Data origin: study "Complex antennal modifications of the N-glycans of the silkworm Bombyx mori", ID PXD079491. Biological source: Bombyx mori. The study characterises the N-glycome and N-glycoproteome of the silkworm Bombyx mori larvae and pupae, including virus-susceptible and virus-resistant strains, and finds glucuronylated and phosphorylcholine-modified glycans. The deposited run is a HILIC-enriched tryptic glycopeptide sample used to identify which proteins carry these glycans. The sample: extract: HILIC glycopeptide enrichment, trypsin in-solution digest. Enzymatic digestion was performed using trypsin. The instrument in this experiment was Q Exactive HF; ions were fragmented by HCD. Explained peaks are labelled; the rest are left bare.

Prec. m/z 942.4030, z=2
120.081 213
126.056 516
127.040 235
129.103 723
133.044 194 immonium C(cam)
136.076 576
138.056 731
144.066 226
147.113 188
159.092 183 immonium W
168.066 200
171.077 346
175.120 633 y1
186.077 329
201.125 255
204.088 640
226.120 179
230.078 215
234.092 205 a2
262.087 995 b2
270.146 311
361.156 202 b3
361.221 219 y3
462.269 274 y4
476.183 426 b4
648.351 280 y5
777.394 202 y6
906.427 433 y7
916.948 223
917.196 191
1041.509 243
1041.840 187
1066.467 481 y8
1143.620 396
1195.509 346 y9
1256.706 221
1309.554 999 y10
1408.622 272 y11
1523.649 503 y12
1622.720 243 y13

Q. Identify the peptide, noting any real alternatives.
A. TC(cam)VDVNEC(cam)EEWTSVR
Certainty: 0.99

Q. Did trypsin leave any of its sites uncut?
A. No site was missed.

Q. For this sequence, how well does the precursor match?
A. Theoretical m/z 942.3986; mass error +4.7 ppm.

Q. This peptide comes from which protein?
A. EGF-like domain-containing protein (A0A8R2R6G7), residues 1131 to 1145.

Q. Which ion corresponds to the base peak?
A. m/z 1309.554, ion y10, the last 10 residues (NECEEWTSVR), charge 1+.